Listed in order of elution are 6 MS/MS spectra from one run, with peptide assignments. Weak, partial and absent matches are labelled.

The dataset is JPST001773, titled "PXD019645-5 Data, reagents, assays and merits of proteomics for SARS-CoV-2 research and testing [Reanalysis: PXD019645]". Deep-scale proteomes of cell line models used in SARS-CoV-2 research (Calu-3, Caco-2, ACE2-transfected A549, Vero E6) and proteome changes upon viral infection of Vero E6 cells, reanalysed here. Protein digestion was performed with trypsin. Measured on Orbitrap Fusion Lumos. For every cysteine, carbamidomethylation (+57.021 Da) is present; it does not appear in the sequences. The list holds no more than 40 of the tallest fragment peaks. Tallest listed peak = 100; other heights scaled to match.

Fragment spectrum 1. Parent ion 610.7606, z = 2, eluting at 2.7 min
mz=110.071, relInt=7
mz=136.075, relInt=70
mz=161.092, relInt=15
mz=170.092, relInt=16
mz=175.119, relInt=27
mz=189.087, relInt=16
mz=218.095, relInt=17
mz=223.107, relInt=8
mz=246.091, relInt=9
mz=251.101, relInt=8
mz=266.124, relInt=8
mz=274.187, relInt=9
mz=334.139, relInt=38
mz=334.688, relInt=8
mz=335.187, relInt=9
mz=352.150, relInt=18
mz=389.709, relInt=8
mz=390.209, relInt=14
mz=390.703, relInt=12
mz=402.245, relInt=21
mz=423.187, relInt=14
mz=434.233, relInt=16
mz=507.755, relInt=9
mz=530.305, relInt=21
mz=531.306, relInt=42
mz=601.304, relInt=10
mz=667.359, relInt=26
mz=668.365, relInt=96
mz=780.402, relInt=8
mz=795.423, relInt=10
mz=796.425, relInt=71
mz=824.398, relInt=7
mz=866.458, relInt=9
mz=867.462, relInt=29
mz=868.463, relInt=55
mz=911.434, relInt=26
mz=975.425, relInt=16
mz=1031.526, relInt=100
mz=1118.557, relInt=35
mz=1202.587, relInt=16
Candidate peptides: {"NMSESM[+15.9949]AAAHR": "tentative, 60%"}
Fragment annotation: {"Imm-H": 110.071, "y1": 175.119, "a2": 218.095, "b2": 246.091, "y8-64": 824.398, "y9-64": 911.434, "y9": 975.425}

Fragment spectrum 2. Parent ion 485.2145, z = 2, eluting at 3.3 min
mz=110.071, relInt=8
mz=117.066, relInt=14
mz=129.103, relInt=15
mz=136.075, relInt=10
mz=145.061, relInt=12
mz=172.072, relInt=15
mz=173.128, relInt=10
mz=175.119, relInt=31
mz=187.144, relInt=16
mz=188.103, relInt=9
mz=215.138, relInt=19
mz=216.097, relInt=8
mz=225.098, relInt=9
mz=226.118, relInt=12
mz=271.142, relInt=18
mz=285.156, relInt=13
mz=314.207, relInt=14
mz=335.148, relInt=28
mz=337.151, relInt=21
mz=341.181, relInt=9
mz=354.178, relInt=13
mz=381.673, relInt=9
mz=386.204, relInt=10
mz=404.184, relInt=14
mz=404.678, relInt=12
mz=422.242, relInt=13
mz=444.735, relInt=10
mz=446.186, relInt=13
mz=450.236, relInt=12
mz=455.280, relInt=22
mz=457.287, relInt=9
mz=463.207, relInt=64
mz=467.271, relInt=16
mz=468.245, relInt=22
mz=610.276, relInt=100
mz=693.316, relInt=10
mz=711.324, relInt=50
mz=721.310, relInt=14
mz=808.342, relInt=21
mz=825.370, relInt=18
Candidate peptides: {"GSNTFQCR": "confident, 99%"}
Molecular formula: C38H60N14O14S
Fragment annotation: {"a2": 117.066, "b2": 145.061, "y1": 175.119, "int NT-28": 188.103, "int NT": 216.097, "y2": 335.148, "y6-18(2+)": 404.184, "y3-17": 446.186, "y3": 463.207, "y4": 610.276, "y5-18": 693.316, "y5": 711.324, "y6-17": 808.342, "y6": 825.370}

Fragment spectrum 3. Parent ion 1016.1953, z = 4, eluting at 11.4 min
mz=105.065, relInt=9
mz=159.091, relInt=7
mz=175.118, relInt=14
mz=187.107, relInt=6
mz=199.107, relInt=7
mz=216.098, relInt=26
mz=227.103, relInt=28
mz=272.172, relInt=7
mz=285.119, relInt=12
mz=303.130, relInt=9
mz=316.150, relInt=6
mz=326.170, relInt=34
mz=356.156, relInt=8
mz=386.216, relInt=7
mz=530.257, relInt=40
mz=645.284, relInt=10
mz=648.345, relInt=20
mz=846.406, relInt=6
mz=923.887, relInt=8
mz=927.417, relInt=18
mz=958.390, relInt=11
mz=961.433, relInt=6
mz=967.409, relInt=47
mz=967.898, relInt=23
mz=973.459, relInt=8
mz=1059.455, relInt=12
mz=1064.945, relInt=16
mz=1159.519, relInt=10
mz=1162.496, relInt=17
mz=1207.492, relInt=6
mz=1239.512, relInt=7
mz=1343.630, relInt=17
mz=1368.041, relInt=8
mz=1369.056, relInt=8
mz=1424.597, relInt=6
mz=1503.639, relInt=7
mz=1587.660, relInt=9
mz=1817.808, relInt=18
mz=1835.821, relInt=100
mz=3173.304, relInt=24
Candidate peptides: {"SQSASVESIPEVLEECTSPADHSDSASVHDM[+15.9949]DYVNPR": "fairly confident, 90%"}
Molecular formula: C166H257N47O68S2
Fragment annotation: {"y1": 175.118, "int SV": 187.107, "int PE-28": 199.107, "b2": 216.098, "int PE": 227.103, "y2": 272.172, "b3-18": 285.119, "b3": 303.130, "int SVE": 316.150, "int PEV": 326.170, "b4-18": 356.156, "y3": 386.216, "y5": 648.345, "y7-64": 846.406, "y8-64": 961.433, "y19(2+)": 1064.945, "y9": 1162.496, "y24(2+)": 1368.041, "y25(2+)": 1424.597, "y33-18(2+)": 1835.821, "y28": 3173.304}

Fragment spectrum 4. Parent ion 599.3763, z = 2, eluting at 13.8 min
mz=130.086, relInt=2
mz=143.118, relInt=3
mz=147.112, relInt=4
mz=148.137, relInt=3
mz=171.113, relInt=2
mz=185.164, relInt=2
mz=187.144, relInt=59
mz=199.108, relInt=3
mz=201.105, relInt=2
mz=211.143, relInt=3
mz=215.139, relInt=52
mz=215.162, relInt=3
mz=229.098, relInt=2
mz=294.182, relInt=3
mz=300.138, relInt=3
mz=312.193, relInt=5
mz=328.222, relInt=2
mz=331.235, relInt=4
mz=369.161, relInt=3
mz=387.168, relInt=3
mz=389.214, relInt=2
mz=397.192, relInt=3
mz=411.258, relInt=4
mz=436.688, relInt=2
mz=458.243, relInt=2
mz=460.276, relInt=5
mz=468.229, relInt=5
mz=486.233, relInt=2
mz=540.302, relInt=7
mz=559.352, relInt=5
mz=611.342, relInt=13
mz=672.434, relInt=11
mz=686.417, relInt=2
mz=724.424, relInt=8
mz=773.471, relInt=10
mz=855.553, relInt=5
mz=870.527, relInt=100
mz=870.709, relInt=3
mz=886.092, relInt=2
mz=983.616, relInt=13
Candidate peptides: {"TIIPTLVEAIK": "confident, 99%"}
Molecular formula: C56H100N12O16
Fragment annotation: {"y1-17": 130.086, "y1": 147.112, "int PT-28": 171.113, "a2": 187.144, "int PT": 199.108, "int IP": 211.143, "b2": 215.139, "int IPT-18": 294.182, "int IPT": 312.193, "b3": 328.222, "y3": 331.235, "int PTLV": 411.258, "y4": 460.276, "int PTLVE": 540.302, "y5": 559.352, "int PTLVEA": 611.342, "y6": 672.434, "y7": 773.471, "y8": 870.527, "y9": 983.616}

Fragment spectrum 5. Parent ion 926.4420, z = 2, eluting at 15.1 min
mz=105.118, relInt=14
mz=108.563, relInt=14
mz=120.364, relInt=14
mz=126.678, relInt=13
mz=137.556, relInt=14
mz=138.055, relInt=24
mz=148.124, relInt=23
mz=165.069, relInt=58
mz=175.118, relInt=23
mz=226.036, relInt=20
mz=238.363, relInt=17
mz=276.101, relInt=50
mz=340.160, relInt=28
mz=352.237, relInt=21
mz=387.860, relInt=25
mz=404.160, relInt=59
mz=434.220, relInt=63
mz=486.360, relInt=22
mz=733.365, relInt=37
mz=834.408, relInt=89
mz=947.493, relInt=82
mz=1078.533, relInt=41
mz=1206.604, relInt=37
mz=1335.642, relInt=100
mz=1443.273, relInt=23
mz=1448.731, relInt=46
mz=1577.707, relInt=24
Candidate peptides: {"M[+15.9949]QQLEQMLTALDQMR": "confident, 99%"}
Molecular formula: C75H130N22O26S3
Fragment annotation: {"y1": 175.118, "b2": 276.101, "b3-64": 340.160, "b3": 404.160, "y3": 434.220, "y6": 733.365, "y7": 834.408, "y8": 947.493, "y9": 1078.533, "y10": 1206.604, "y11": 1335.642, "y12": 1448.731}

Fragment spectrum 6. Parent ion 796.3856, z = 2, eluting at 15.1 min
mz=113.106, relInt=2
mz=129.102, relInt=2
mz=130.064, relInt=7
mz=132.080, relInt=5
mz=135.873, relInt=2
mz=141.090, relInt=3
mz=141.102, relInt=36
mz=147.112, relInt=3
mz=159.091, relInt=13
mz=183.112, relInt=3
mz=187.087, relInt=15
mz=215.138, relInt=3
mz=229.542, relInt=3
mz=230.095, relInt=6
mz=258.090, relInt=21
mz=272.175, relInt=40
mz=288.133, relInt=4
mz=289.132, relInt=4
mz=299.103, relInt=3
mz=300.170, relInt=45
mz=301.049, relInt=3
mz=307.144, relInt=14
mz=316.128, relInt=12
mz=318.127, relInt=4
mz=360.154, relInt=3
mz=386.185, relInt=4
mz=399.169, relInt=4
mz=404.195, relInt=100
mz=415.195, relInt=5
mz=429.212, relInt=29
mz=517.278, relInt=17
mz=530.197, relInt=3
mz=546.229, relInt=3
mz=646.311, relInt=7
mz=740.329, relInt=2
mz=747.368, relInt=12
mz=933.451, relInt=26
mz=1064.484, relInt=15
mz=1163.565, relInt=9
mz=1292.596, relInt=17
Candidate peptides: {"LWEVMWTELPCK": "confident, 99%"}
Molecular formula: C74H110N16O19S2
Fragment annotation: {"y1-18": 129.102, "y1": 147.112, "Imm-W": 159.091, "int PC-28": 230.095, "int PC": 258.090, "a2": 272.175, "int WT": 288.133, "y2-18": 289.132, "b2": 300.170, "y2": 307.144, "int WE": 316.128, "int MW": 318.127, "y3-18": 386.185, "y3": 404.195, "int WEV": 415.195, "b3": 429.212, "y4": 517.278, "y5": 646.311, "y6": 747.368, "y7": 933.451, "y8": 1064.484, "y9": 1163.565, "y10": 1292.596}